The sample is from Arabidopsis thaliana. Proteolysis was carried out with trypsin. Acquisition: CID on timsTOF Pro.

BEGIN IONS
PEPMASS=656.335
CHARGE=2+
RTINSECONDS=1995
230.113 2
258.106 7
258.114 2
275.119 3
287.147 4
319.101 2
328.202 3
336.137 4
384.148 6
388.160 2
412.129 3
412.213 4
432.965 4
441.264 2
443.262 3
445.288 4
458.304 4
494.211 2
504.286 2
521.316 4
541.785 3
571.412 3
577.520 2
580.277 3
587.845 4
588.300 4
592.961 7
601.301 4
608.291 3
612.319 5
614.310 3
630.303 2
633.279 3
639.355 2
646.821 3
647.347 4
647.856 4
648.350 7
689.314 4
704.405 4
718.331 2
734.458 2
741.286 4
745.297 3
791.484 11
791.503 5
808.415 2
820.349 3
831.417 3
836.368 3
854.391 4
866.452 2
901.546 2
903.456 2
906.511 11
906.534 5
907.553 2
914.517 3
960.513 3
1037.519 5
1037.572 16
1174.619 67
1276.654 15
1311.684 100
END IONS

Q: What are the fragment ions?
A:
mz,ion
458.304,y(4)
734.458,y(6) +YL
791.484,y(7) +G
906.511,y(8) +D
1037.572,y(9) +M
1174.619,y(10) +H
741.286,b(6)
328.202,y(3)-NH3
388.160,b(3)-H2O
836.368,b(7)-H2O
647.347,precursor-H2O^2+

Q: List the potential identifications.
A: {"HHMDGYLLLGR": 0.99}

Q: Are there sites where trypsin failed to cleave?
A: Missed sites: 0.